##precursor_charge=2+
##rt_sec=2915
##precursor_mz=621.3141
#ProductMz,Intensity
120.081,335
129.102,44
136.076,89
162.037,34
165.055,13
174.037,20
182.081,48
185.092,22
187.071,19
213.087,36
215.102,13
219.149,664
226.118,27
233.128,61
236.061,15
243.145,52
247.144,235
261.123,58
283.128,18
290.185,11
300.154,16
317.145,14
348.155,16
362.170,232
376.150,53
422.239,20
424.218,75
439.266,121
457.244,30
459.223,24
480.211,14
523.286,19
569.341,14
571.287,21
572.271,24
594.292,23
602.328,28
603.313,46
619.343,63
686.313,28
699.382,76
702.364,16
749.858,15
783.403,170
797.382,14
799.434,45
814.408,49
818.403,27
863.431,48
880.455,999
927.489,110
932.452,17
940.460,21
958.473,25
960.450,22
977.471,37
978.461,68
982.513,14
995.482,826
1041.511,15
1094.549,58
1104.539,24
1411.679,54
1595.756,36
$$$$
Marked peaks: 182.08 is y1 +Y; 424.22 is y3 +NK; 523.29 is y4 +V; 783.40 is y6 +YP; 880.46 is y7 +P; 995.48 is y8 +D; 1094.55 is y9 +V; 247.14 is b2 +FV; 362.17 is b3 +D; 459.22 is b4 +P; 818.40 is b7 +YPV; 932.45 is b8 +N; 603.31 is y5-NH3; 863.43 is y7-NH3; 977.47 is y8-H2O; 978.46 is y8-NH3; 219.15 is a2; 185.09 is internal-DP-CO; 213.09 is internal-DP; 215.10 is internal-VD; 233.13 is internal-PY-CO; 243.15 is internal-NK; 261.12 is internal-PY; 376.15 is internal-DPY; 439.27 is internal-PVNK; 457.24 is internal-PYPV; 571.29 is internal-PYPVN; 699.38 is internal-PYPVNK; 120.08 is Imm-F; 136.08 is Imm-Y
Proposed peptide: FVDPYPVNKY
How sure: very high
Other contenders: n/a
Molecular formula: C61H84N12O16
Precursor mass error: +0.7 ppm
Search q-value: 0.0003
Observed mass: 1240.614 Da

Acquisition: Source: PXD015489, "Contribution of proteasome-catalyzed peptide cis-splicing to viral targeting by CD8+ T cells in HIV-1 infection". Material from Homo sapiens was analysed. Conditions of this sample: strain: C8166; material: T cell line cells; treatment: uninfected; extract: HLA class I-bound peptides (W6/32 immunoprecipitation). Was there a digestion step? No, the peptides were measured without protease treatment. The data come from Orbitrap Fusion Lumos.